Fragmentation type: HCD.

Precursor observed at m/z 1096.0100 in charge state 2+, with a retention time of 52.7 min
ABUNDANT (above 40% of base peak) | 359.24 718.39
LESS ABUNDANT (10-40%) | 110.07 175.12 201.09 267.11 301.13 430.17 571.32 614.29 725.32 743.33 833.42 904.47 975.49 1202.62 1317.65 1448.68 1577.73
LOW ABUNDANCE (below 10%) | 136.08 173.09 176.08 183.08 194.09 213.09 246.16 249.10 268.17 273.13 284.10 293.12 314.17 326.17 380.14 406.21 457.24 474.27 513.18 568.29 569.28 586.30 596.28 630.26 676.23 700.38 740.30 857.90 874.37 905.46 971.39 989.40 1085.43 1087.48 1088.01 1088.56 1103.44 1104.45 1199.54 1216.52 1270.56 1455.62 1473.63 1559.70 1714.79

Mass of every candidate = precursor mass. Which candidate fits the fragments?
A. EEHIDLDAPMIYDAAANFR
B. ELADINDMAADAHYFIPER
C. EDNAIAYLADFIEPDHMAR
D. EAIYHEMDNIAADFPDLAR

Option D: EAIYHEMDNIAADFPDLAR.

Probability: 99%
Identified fragments: 110.07 (imm H), 136.08 (imm Y), 173.09 (a(2)), 175.12 (y(1)), 183.08 (b(2)-H2O), 201.09 (b(2)), 213.09 (int(PD)), 246.16 (y(2)), 249.10 (int(HE-H2O)), 267.11 (int(HE)), 273.13 (int(YH-CO)), 301.13 (int(YH)), 314.17 (b(3)), 326.17 (int(PDL)), 359.24 (y(3)), 430.17 (int(YHE)), 457.24 (y(4)-NH3), 474.27 (y(4)), 513.18 (int(HEMD)), 571.32 (y(5)), 586.30 (a(5)), 596.28 (b(5)-H2O), 614.29 (b(5)), 700.38 (y(6)-H2O), 718.39 (y(6)), 725.32 (b(6)-H2O), 743.33 (b(6)), 833.42 (y(7)), 857.90 (y(15)^2), 874.37 (b(7)), 971.39 (b(8)-H2O), 975.49 (y(9)), 989.40 (b(8)), 1085.43 (b(9)-H2O), 1088.56 (y(10)), 1103.44 (b(9)), 1104.45 (b(9)+i), 1202.62 (y(11)), 1216.52 (b(10)), 1317.65 (y(12)), 1448.68 (y(13)), 1455.62 (b(13)-H2O), 1473.63 (b(13)), 1559.70 (y(14)-H2O), 1577.73 (y(14)), 1714.79 (y(15))